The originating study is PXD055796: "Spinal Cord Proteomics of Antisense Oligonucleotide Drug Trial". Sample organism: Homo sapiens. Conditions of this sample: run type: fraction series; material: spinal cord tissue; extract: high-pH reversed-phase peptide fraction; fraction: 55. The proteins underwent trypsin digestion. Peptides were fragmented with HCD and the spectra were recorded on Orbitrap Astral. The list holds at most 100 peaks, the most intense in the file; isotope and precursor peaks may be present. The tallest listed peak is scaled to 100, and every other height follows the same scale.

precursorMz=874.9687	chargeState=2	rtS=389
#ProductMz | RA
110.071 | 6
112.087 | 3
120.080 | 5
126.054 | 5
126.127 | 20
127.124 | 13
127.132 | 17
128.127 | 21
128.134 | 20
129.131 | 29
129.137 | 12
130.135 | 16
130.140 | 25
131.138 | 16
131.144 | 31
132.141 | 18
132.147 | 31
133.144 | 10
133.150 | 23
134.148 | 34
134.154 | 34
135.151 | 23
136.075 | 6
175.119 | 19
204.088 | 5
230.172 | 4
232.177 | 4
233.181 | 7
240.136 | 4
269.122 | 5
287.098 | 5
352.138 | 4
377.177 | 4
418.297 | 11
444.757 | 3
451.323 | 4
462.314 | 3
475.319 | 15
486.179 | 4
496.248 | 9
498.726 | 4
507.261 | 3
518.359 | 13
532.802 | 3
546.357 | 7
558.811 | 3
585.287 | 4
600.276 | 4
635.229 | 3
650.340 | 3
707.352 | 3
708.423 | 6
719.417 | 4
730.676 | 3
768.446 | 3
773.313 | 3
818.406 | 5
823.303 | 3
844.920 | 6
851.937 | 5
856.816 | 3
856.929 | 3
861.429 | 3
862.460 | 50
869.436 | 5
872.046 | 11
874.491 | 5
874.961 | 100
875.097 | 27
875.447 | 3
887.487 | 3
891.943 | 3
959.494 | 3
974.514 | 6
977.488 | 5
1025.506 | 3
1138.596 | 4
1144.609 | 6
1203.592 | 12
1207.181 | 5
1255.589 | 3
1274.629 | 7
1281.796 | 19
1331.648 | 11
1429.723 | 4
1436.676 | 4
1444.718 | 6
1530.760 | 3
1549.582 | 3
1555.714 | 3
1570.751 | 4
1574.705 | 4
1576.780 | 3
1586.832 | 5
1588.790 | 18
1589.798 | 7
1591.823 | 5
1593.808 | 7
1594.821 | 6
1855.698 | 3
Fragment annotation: 112.087 -> R-NH3 immonium, 126.127 -> tag reporter, 127.124 -> tag reporter, 127.132 -> tag reporter, 128.127 -> tag reporter, 128.134 -> tag reporter, 129.131 -> tag reporter, 129.137 -> tag reporter, 130.135 -> tag reporter, 130.140 -> tag reporter, 131.138 -> tag reporter, 131.144 -> tag reporter, 132.141 -> tag reporter, 132.147 -> tag reporter, 133.144 -> tag reporter, 133.150 -> tag reporter, 134.148 -> tag reporter, 134.154 -> tag reporter, 135.151 -> tag reporter, 175.119 -> y1, 418.297 -> b1, 475.319 -> b2, 518.359 -> a3, 546.357 -> b3, 862.460 -> y8, 887.487 -> b6, 959.494 -> y9-H2O, 974.514 -> b7, 977.488 -> y9, 1144.609 -> b9, 1203.592 -> y11, 1274.629 -> y12, 1331.648 -> y13
Ranking:
#1 (tmtpro)-LGAPEN(deam)SGISTLER [0.99]
Modifications: a TMTpro tag on the N-terminus and deamidation on N6; Formula: C68[13C]7H126N18[15N]2O27; Calculated mass: 1747.9277 Da; Precursor error: -2.8 ppm; Cleavages seen: 8 of 13; Protein match: FERM, ARHGEF and pleckstrin domain-containing protein 1 (FARP1, Q9Y4F1); Residues: 14-27; Precursor neutral mass: 1747.923 Da